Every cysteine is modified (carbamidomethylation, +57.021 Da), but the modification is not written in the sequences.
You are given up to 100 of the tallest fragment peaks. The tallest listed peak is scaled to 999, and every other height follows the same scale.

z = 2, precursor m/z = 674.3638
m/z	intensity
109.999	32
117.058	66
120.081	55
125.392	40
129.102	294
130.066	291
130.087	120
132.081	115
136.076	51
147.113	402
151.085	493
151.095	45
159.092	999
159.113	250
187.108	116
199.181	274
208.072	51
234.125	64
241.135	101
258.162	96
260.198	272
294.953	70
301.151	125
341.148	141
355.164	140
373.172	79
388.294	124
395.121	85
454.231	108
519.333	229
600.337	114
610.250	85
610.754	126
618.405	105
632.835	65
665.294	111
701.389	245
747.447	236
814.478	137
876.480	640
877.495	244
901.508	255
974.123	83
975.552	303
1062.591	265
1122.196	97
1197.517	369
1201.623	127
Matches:
1. GDLSVEEVMKIK: 99%
Modified residues: none | Formula: C58H102N14O20S | Calculated mass: 1346.7116 Da | Mass error: +1.1 ppm | Intensity explained: 39% | Bonds covered: 9 of 11 | Protein: Uncharacterized protein KIAA1143 (KIAA1143, Q96AT1) | Protein's organism: Homo sapiens | Measured neutral mass: 1346.713 Da | Order not shown by the fragments: G1-L3
Peak labels: 129.102: y1-H2O, 130.087: y1-NH3, 147.113: y1, 260.198: y2, 355.164: b4-H2O, 373.172: b4, 388.294: y3, 454.231: b5-H2O, 519.333: y4, 618.405: y5, 747.447: y6, 876.480: y7, 975.552: y8, 1062.591: y9, 1201.623: b11

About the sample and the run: Taxon: Homo sapiens. The enzyme used for digestion was trypsin. For these spectra the fragmentation method was HCD.